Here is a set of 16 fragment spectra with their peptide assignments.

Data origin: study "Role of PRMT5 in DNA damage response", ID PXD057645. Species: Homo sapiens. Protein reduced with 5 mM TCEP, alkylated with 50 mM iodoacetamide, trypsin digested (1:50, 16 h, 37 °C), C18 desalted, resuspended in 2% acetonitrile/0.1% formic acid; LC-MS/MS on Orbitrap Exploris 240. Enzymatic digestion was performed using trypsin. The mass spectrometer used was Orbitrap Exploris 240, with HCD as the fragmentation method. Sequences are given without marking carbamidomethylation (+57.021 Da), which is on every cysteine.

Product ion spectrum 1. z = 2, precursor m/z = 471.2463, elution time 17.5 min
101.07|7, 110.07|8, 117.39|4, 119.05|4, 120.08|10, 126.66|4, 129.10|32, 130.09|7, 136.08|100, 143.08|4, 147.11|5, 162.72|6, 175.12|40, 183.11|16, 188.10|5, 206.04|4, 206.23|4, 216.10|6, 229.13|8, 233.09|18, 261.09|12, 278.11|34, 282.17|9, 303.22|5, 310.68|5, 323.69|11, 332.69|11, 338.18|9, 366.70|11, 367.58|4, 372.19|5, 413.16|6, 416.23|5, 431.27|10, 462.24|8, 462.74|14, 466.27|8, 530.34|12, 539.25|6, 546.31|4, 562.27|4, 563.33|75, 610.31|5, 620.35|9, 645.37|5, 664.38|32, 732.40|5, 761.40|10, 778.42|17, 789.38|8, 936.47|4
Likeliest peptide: YNTPKYR (0.99)
Peaks accounted for:
136.08	imm. Y
175.12	y1
188.10	int NT-CO
216.10	int NT
261.09	b2-NH3
278.11	b2
282.17	y4^2
323.69	y5-H2O^2
332.69	y5^2
338.18	y2
462.24	parent-H2O^2
466.27	y3
546.31	y4-NH3
563.33	y4
664.38	y5
761.40	y6-NH3
778.42	y6

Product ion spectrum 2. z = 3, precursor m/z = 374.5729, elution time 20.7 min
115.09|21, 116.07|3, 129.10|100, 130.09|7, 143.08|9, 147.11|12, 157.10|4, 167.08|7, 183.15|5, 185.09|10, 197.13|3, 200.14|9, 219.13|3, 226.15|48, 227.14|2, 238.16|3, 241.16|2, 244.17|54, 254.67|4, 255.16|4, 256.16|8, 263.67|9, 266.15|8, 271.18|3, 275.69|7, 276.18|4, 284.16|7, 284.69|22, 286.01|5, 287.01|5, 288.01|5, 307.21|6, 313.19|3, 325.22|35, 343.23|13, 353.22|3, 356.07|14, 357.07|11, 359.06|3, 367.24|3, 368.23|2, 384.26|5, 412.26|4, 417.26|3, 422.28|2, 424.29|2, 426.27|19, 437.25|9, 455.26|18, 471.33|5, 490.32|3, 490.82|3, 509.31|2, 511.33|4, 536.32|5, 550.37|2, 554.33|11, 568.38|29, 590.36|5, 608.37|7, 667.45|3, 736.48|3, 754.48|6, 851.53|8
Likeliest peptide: AAKPSVPKVPK (0.99)
Peaks accounted for:
115.09	a2
129.10	y1-H2O
130.09	y1-NH3
143.08	b2
147.11	y1
157.10	int PS-CO
167.08	int PS-H2O
185.09	int PS
197.13	int VP
200.14	int AK
219.13	b5-H2O^2
226.15	y2-H2O
227.14	y2-NH3
244.17	y2
266.15	int PSV-H2O
271.18	b3
276.18	y5-NH3^2
284.16	int PSV
284.69	y5^2
313.19	int KPS
325.22	y3-H2O
343.23	y3
368.23	b4
417.26	y8-H2O^2
422.28	int PKVP
424.29	int VPKV
426.27	y8^2
437.25	b5-H2O
455.26	b5
471.33	y4
490.32	y9^2
490.82	y9^2 M+1
509.31	int PSVPK
536.32	b6-H2O
554.33	b6
568.38	y5
608.37	int PSVPKV
667.45	y6
736.48	y7-H2O
754.48	y7
851.53	y8

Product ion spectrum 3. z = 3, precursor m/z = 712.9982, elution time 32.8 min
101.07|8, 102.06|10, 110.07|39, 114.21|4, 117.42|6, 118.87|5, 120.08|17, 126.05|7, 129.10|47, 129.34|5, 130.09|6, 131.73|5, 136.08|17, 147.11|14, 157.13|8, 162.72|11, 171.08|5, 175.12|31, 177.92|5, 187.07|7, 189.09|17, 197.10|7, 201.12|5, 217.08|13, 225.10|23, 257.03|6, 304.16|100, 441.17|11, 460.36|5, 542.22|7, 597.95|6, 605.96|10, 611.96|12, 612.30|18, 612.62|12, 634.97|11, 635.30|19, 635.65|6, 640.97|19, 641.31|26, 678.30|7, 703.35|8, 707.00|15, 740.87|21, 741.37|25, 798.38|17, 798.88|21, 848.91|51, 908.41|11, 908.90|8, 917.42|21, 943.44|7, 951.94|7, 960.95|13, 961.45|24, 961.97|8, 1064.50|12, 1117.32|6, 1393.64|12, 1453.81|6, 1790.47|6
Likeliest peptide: SESHTDLTFSRELTNDER (0.90)
Peaks accounted for:
102.06	imm. E
110.07	imm. H
120.08	imm. F
175.12	y1
189.09	a2
197.10	int SH-CO
217.08	b2
225.10	int SH
304.16	y2
441.17	b4
542.22	b5
611.96	y15^3
612.30	y15^3 M+1
640.97	y16^3
641.31	y16^3 M+1
707.00	parent-H2O^3
740.87	y12^2
741.37	y12^2 M+1
798.38	y13^2
798.88	y13^2 M+1
848.91	y14^2
908.41	b16-H2O^2
908.90	b16-NH3^2
917.42	b16^2
951.94	y16-H2O^2
960.95	y16^2
961.45	y16^2 M+1

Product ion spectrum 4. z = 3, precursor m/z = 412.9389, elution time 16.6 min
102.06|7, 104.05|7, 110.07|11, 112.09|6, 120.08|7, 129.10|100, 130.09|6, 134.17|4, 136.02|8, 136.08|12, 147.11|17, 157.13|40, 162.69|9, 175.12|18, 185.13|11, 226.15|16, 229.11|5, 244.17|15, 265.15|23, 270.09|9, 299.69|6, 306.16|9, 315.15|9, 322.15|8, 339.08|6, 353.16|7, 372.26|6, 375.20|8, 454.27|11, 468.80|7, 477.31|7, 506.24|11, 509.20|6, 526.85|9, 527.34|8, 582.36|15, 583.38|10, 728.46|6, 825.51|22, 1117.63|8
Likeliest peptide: ALVKPKEVKPK (0.99)
Peaks accounted for:
102.06	imm. E
129.10	y1-H2O
130.09	y1-NH3
147.11	y1
157.13	a2
185.13	b2
226.15	y2-H2O
244.17	y2
372.26	y3
454.27	int PKEV
468.80	y8-NH3^2
477.31	y8^2
526.85	y9^2
582.36	y5-H2O
583.38	y10^2
728.46	y6
825.51	y7

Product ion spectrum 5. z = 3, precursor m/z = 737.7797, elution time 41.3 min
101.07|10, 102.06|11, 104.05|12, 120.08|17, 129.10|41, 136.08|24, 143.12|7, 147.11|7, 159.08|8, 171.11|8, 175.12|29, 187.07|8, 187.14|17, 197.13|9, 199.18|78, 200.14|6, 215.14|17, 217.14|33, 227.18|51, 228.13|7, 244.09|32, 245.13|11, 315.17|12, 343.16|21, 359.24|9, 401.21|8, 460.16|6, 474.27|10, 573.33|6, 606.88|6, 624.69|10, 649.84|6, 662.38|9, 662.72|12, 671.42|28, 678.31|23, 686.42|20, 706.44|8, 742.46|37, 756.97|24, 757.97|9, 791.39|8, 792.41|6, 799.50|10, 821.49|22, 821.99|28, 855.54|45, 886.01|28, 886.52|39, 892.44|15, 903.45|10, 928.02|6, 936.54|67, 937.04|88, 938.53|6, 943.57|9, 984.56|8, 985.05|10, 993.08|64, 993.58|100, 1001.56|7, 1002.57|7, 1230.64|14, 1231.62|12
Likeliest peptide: LIITEETAKIRPFAVAAVLR (0.90)
Peaks accounted for:
102.06	imm. E
120.08	imm. F
175.12	y1
199.18	a2
227.18	b2
606.88	y11^2
624.69	y17^3
662.38	y18^3
662.72	y18^3 M+1
706.44	y13^2
756.97	y14^2
821.49	y15^2
821.99	y15^2 M+1
886.01	y16^2
886.52	y16^2 M+1
928.02	y17-NH3^2
936.54	y17^2
937.04	y17^2 M+1
943.57	y9
984.56	y18-NH3^2
993.08	y18^2
993.58	y18^2 M+1

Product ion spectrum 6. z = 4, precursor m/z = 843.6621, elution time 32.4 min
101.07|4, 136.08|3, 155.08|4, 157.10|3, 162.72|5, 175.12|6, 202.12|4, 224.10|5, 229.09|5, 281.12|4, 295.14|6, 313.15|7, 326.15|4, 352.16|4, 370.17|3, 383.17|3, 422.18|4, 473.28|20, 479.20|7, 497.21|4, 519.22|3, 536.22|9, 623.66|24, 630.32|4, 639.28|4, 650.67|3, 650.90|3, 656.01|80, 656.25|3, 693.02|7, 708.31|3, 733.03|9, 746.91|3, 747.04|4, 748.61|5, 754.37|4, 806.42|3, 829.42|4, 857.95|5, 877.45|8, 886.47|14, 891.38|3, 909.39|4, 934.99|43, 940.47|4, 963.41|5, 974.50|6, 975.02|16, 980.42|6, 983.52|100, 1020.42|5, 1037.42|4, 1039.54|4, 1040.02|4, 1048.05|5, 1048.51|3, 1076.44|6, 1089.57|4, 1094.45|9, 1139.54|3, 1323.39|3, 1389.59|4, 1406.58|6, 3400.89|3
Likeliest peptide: GGGGPGGGGPGGGSAGGPSQPPGGGGPGIRKDAFADAVQR (0.90)
Peaks accounted for:
101.07	imm. Q
155.08	int GP
175.12	y1
229.09	b4
295.14	int PSQ-H2O
313.15	int PSQ
326.15	b5
370.17	int GPSQ
383.17	b6
422.18	b7-H2O
473.28	y4
479.20	b8-H2O
497.21	b8
536.22	b9-H2O
623.66	y19^3
630.32	y11-NH3^2
656.01	y20^3
708.31	b11
806.42	y7
857.95	y17^2
877.45	y8
886.47	y18^2
891.38	b14-H2O
909.39	b14
934.99	y19^2
974.50	y20-H2O^2
980.42	b15
983.52	y20^2
1037.42	b16
1048.51	y36^3
1076.44	b17-H2O
1094.45	b17
1389.59	b20-NH3
1406.58	b20

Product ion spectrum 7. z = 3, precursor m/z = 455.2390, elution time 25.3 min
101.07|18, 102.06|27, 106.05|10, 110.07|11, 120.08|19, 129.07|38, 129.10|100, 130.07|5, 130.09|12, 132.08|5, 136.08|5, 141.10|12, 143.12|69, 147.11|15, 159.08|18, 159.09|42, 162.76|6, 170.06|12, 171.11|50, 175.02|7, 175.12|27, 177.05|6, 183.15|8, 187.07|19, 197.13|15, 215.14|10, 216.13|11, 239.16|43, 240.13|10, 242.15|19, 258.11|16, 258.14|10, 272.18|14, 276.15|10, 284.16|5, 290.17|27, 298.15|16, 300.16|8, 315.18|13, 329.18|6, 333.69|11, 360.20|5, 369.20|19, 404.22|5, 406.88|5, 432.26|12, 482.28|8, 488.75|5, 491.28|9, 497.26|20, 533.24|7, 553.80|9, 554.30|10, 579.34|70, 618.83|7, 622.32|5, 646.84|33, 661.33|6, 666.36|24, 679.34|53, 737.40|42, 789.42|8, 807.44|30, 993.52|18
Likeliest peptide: AGEIWKGMSKEK (0.99)
Peaks accounted for:
101.07	a2
102.06	imm. E
129.07	b2
129.10	y1-H2O
130.09	y1-NH3
147.11	y1
159.09	imm. W
258.11	b3
258.14	y2-H2O
276.15	y2
404.22	y7^2
488.75	y8-NH3^2
491.28	y4
497.26	y8^2
553.80	y9^2
554.30	y9^2 M+1
622.32	y5
646.84	y11^2
661.33	y6-H2O
679.34	y6
789.42	y7-H2O
807.44	y7
993.52	y8

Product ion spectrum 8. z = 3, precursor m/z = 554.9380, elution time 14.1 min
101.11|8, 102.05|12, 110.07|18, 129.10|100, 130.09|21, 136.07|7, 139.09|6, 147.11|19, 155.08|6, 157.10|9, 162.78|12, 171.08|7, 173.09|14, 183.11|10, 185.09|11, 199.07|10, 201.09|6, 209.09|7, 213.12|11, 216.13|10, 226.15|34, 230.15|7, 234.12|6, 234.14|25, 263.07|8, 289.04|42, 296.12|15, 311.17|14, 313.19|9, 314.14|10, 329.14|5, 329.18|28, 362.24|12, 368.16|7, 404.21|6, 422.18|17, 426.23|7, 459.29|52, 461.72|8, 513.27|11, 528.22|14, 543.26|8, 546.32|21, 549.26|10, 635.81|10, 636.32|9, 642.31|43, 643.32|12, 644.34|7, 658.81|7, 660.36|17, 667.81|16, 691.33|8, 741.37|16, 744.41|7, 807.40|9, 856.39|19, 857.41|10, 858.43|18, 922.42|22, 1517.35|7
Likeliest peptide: KAEPSEVDM[+15.9949]NSPKSK (0.99)
Peaks accounted for:
101.11	a1
102.05	imm. E
129.10	y1-H2O
130.09	y1-NH3
147.11	y1
157.10	int PS-CO
173.09	int AE-CO
183.11	b2-NH3
185.09	int PS
201.09	int AE
216.13	y2-H2O
226.15	int PK
230.15	y4^2
234.14	y2
263.07	int DM[+15.9949]
296.12	int EPS-H2O
311.17	b3-H2O
313.19	int SPK
314.14	int EPS
329.18	b3
362.24	y3
404.21	y7^2
426.23	b4
459.29	y4
461.72	y8^2
513.27	b5
528.22	int PSEVD
546.32	y5
549.26	parent-NH3^3
642.31	b6
658.81	y12-H2O^2
660.36	y6
667.81	y12^2
741.37	b7
807.40	y7
856.39	b8
858.43	y8-CH4SO
922.42	y8

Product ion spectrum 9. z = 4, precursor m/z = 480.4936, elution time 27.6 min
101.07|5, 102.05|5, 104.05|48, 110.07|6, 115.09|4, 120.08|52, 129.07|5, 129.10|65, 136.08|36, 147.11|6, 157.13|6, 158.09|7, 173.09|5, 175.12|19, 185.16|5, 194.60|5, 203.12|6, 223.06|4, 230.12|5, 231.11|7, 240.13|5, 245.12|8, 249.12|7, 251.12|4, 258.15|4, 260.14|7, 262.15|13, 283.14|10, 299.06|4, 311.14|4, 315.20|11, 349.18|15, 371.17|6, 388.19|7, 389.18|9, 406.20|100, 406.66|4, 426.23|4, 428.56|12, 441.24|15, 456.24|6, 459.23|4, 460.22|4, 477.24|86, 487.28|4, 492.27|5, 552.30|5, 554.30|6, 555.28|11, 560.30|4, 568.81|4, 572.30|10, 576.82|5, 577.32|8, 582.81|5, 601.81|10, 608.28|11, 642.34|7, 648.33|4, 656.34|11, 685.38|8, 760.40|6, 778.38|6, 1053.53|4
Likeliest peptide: MKEKQDKIYFMAGSSR (0.98)
Peaks accounted for:
101.07	imm. Q
102.05	imm. E
104.05	imm. M
120.08	imm. F
129.07	int AG
136.08	imm. Y
158.09	y1-NH3
175.12	y1
194.60	y4-H2O^2
230.12	y5-H2O^2
240.13	int KE-H2O
245.12	y2-NH3
258.15	int KE
260.14	b2
262.15	y2
283.14	int YF-CO
311.14	int YF
349.18	y3
371.17	b3-H2O
388.19	y4-H2O
389.18	b3
406.20	y4
459.23	y5-H2O
460.22	y5-NH3
477.24	y5
492.27	b8-H2O^2
582.81	b9^2
608.28	y6
656.34	b10^2

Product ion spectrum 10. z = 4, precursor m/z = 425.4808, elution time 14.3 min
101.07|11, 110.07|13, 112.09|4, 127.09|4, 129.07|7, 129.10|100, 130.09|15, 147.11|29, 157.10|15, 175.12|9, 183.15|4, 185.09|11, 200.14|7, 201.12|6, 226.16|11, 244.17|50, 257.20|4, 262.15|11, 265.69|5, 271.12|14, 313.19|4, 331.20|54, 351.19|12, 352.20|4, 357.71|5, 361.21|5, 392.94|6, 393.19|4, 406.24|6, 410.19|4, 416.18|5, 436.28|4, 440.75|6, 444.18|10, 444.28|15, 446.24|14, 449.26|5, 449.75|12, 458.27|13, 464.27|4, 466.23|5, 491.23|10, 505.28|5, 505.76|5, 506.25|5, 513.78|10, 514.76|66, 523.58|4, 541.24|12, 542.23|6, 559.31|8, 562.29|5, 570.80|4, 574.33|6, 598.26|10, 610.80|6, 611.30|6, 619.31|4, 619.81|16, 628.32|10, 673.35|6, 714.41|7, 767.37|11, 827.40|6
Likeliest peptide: AKKKEEPSQNDISPK (0.99)
Peaks accounted for:
101.07	imm. Q
129.10	y1-H2O
130.09	y1-NH3
147.11	y1
157.10	y3-H2O^2
200.14	b2
226.16	y2-H2O
244.17	y2
313.19	y3-H2O
331.20	y3
357.71	b6^2
406.24	b7^2
440.75	b8-H2O^2
444.28	y4
449.75	b8^2
513.78	b9^2
559.31	y5
562.29	b10-NH3^2
570.80	b10^2
619.31	b11-H2O^2
619.81	b11-NH3^2
628.32	b11^2
673.35	y6
714.41	b6

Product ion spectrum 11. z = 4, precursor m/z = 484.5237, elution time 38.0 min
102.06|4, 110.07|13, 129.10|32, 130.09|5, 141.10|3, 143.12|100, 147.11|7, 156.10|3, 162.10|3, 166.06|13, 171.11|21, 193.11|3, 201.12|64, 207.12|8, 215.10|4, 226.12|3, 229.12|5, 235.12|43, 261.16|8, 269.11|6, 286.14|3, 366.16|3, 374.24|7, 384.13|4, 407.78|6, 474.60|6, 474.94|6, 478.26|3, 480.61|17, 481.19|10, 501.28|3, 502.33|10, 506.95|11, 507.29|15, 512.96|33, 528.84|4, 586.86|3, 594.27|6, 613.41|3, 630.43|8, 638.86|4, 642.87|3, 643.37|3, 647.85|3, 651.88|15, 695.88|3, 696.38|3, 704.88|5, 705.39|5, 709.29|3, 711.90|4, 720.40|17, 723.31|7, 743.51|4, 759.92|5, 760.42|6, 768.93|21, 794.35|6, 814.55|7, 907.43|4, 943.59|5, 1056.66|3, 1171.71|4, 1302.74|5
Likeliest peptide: AVDIPHMDIEALKKLNK (0.99)
Peaks accounted for:
102.06	imm. E
110.07	imm. H
129.10	y1-H2O
130.09	y1-NH3
143.12	a2
147.11	y1
171.11	b2
201.12	int DI-CO
207.12	int PH-CO
215.10	int VD
229.12	int DI
235.12	int PH
261.16	y2
269.11	int HM
286.14	b3
366.16	int PHM
374.24	y3
384.13	int HMD
407.78	y7^2
478.26	b5-H2O
480.61	y12^3
481.19	int PHMD
502.33	y4
512.96	y13^3
528.84	y9^2
594.27	int PHMDI
630.43	y5
642.87	y11-H2O^2
643.37	y11-NH3^2
651.88	y11^2
711.90	y12-NH3^2
720.40	y12^2
723.31	int PHMDIE
743.51	y6
759.92	y13-H2O^2
760.42	y13-NH3^2
768.93	y13^2
814.55	y7
943.59	y8
1171.71	y10
1302.74	y11

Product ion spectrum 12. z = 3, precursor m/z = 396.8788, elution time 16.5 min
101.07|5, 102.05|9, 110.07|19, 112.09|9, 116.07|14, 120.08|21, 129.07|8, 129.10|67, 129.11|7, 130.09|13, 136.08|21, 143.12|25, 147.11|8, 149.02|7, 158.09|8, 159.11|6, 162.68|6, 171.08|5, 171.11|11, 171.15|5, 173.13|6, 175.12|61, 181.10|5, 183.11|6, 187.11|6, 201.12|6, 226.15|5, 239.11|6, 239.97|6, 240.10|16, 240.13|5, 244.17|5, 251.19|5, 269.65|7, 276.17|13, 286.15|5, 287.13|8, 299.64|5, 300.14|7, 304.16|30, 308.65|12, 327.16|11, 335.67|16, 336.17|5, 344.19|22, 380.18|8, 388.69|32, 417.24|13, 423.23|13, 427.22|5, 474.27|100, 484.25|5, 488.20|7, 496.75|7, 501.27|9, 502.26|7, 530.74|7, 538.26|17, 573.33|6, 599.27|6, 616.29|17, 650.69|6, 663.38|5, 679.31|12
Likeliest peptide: KKEDDVGIER (0.99)
Peaks accounted for:
102.05	imm. E
112.09	imm. R-NH3
129.10	b2^2
143.12	int GI-CO
158.09	y1-NH3
171.11	int GI
175.12	y1
286.15	y2-H2O
287.13	y2-NH3
299.64	b5-H2O^2
300.14	b5-NH3^2
304.16	y2
308.65	b5^2
336.17	y6-NH3^2
417.24	y3
474.27	y4
488.20	int KEDD
501.27	b4
573.33	y5
599.27	b5-NH3
616.29	b5

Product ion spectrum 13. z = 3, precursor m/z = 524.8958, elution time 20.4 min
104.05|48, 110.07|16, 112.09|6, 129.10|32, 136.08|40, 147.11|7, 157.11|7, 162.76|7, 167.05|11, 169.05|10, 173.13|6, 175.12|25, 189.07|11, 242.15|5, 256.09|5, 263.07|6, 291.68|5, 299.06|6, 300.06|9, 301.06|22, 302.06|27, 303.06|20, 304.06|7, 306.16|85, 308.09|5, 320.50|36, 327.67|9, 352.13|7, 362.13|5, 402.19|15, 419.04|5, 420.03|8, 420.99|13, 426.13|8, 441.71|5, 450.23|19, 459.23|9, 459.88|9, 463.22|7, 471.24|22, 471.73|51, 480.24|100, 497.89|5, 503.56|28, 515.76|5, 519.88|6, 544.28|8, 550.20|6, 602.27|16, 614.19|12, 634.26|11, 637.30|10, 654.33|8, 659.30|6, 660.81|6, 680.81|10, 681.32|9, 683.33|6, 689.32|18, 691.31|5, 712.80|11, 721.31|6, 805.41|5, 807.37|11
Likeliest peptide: MGYM[+15.9949]DPRERDMR (0.98)
Peaks accounted for:
104.05	imm. M
112.09	imm. R-NH3
136.08	imm. Y
157.11	y1-H2O
175.12	y1
189.07	b2
263.07	int M[+15.9949]D
306.16	y2
352.13	b3
426.13	int YM[+15.9949]D
471.24	y7-H2O^2
471.73	y7-NH3^2
480.24	y7^2
503.56	parent-CH4SO^3
550.20	b5-CH4SO
602.27	y9-H2O^2
614.19	b5
634.26	b10^2
654.33	int PRERD
689.32	y11-CH4SO^2
712.80	y11-NH3^2
721.31	y11^2

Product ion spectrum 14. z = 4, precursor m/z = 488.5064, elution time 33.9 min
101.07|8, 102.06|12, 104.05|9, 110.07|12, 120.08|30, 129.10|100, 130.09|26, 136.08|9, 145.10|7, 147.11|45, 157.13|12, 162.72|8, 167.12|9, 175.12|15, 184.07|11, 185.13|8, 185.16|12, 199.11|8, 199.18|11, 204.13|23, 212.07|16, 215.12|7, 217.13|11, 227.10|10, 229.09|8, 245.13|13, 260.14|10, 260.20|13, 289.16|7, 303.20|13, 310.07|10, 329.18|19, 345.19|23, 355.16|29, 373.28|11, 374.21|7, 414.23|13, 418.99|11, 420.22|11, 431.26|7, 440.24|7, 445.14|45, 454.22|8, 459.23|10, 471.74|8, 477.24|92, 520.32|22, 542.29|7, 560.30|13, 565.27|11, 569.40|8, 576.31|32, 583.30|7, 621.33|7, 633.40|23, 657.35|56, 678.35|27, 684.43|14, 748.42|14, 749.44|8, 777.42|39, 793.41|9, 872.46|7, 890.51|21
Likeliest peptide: KMPFTEKIM[+15.9949]ATPEQVGK (0.85); another sequence or form (0.15)
Peaks accounted for:
101.07	imm. Q
102.06	imm. E
104.05	imm. M
120.08	imm. F
129.10	y1-H2O
130.09	y1-NH3
147.11	y1
204.13	y2
260.14	b2
303.20	y3
329.18	y6^2
355.16	int PEQ
414.23	y4-NH3
431.26	y4
542.29	y5-H2O
560.30	y5
657.35	y6

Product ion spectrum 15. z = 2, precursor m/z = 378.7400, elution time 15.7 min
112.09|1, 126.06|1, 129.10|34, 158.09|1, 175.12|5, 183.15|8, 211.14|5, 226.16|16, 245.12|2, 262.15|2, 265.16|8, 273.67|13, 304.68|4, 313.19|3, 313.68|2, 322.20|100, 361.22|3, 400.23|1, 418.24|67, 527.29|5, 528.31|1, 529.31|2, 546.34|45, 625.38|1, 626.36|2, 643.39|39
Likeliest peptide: IPKGVSR (0.99)
Peaks accounted for:
112.09	imm. R-NH3
158.09	y1-NH3
175.12	y1
183.15	a2
211.14	b2
226.16	int PK
245.12	y2-NH3
262.15	y2
265.16	y5-NH3^2
273.67	y5^2
313.19	y6-H2O^2
313.68	y6-NH3^2
322.20	y6^2
361.22	y3
400.23	y4-H2O
418.24	y4
529.31	y5-NH3
546.34	y5
625.38	y6-H2O
626.36	y6-NH3
643.39	y6

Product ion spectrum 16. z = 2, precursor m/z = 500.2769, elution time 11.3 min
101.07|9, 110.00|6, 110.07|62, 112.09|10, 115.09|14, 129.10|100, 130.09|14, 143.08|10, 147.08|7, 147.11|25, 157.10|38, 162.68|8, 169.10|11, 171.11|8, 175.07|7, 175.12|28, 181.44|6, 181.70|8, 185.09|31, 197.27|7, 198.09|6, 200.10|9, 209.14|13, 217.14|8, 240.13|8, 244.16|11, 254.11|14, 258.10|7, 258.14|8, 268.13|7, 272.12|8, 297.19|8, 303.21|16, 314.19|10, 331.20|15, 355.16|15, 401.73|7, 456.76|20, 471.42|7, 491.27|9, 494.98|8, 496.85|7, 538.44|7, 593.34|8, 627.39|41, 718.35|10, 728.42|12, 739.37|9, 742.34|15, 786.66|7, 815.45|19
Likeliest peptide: SPSTPAKSPK (0.99)
Peaks accounted for:
129.10	y1-H2O
130.09	y1-NH3
147.11	y1
157.10	a2
185.09	b2
244.16	y2
254.11	b3-H2O
272.12	b3
297.19	int PAK
314.19	y6^2
331.20	y3
355.16	b4-H2O
456.76	y9^2
491.27	parent-H2O^2
627.39	y6
728.42	y7
739.37	b8-NH3
815.45	y8